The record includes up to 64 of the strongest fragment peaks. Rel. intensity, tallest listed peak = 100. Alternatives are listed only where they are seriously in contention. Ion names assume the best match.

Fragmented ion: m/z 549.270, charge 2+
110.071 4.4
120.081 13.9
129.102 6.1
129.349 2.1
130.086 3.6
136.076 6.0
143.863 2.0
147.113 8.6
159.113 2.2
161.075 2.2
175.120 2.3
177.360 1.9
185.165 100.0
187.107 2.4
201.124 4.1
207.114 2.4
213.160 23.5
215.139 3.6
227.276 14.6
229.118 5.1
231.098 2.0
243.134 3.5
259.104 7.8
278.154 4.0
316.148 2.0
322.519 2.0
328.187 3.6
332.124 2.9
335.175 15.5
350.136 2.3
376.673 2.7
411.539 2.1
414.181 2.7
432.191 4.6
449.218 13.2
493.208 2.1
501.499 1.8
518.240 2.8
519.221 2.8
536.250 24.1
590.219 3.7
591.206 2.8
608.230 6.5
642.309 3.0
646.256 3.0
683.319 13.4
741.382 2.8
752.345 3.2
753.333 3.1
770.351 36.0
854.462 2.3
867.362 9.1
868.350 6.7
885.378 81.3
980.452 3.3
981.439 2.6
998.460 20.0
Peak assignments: y1 +K 147.113, y2 +M 278.154, y3 +G 335.175, y4 +N 449.218, y5 +S 536.250, y6 +F 683.319, y7 +S 770.351, y8 +D 885.378, y9 +L 998.460, b2 +VL 213.160, b3 +D 328.187, y1-H2O 129.102, y1-NH3 130.086, y4-NH3 432.191, y5-H2O 518.240, y5-NH3 519.221, y7-H2O 752.345, y7-H2O(2+) 376.673, y8-H2O 867.362, y8-NH3 868.350, y9-H2O 980.452, y9-NH3 981.439, a2 185.165, internal-LD-CO 201.124, internal-LD 229.118, internal-SNG 259.104, internal-LDS 316.148, internal-DSF-H2O 332.124, internal-DSF 350.136, imm. F 120.081
Top hit: VLDSFSNGMK - 0.99
Modifications: none | Elemental formula: C47H76N12O16S | Intensity explained: 83% | Backbone bonds with an ion: 9 of 9 | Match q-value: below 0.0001 | Observed mass: 1096.525 Da

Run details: The protease here was trypsin. The data were collected using HCD fragmentation.